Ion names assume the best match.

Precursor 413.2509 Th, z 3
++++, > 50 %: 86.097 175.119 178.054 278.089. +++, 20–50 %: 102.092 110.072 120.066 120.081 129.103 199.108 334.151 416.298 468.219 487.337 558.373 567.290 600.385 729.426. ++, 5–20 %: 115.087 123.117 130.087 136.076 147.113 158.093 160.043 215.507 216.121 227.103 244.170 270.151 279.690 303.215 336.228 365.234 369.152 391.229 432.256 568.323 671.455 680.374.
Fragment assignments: y1 +R (175.119); y2 +K (303.215); y3 +L (416.298); y4 +A (487.337); y4++ (244.170); y5 +A (558.373); y5++ (279.690); y6 +L (671.455); y10+++ (365.234); b4 (369.152); b5 +V (468.219); b6 +V (567.290); b7 +L (680.374); y1-NH3 (158.093); imm. L/I (86.097); imm. H (110.072)
Possible sequences: {"SGSHVVLAALKR": 0.99}
Elemental formula: C54H96N18O15
Share of listed intensity explained: 41%
Bond coverage: 9 of 11
Protein: Proteasome subunit alpha type (Esi_0022_0053, D8LID9)
Location: 40-51
Taxon: Ectocarpus siliculosus
Order taken from the database: S1-G2, S3-H4

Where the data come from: Organism(s): Ectocarpus siliculosus. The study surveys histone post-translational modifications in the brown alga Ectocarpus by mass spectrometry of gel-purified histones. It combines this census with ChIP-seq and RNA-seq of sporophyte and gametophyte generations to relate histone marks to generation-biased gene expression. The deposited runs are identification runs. Conditions of this sample: strain: Ec32; material: histones from isolated nuclei; extract: acid-extracted histones, SDS-PAGE gel band, protease digest. Digestion: trypsin. Tandem mass spectra were obtained on Q Exactive HF-X by means of HCD fragmentation.